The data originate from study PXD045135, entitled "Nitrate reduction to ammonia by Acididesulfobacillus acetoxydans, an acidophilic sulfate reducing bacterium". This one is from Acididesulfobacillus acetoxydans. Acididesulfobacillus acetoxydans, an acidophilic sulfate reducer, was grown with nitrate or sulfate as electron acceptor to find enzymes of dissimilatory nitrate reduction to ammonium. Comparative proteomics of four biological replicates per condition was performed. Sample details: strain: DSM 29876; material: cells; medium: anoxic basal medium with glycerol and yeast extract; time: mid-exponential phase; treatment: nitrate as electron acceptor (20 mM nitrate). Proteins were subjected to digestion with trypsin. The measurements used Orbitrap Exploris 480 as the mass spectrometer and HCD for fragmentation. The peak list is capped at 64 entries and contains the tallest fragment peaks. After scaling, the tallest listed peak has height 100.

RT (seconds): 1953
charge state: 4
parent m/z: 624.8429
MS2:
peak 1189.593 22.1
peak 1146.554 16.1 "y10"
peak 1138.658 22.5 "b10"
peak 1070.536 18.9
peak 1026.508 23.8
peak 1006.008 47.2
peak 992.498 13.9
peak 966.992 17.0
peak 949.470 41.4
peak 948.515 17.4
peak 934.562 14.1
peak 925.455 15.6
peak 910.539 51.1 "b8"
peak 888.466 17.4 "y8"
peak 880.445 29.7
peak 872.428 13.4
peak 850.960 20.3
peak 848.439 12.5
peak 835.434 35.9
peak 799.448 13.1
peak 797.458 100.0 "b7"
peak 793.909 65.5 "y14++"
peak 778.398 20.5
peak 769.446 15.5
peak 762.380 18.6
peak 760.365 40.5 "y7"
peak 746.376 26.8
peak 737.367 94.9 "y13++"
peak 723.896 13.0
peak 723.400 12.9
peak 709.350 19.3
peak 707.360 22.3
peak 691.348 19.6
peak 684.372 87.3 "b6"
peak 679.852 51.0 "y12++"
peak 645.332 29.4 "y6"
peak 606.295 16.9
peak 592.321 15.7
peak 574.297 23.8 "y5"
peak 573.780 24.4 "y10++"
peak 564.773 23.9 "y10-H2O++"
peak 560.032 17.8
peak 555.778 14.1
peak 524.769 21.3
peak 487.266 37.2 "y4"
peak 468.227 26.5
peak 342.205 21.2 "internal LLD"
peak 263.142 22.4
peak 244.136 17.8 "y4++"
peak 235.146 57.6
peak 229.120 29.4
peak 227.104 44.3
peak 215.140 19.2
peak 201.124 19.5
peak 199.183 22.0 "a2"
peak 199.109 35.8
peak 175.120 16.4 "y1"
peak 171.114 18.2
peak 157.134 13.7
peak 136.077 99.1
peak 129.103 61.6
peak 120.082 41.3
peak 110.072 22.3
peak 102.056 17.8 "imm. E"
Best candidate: IIRDGEILLDIVEEKDASPSQR
P(correct): 0.99
Modified residues: none | Formula: C107H182N30O38 | Theoretical neutral mass: 2495.3231 Da | Error: +7.7 ppm | Share of listed intensity explained: 41% | Bond coverage: 12 of 21 | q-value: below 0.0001 | Source protein: Bifunctional protein GlmU (glmU, A0A8S0WVV4) | Location: 141-162 | Taxon: Acididesulfobacillus acetoxydans | Precursor neutral mass: 2495.342 Da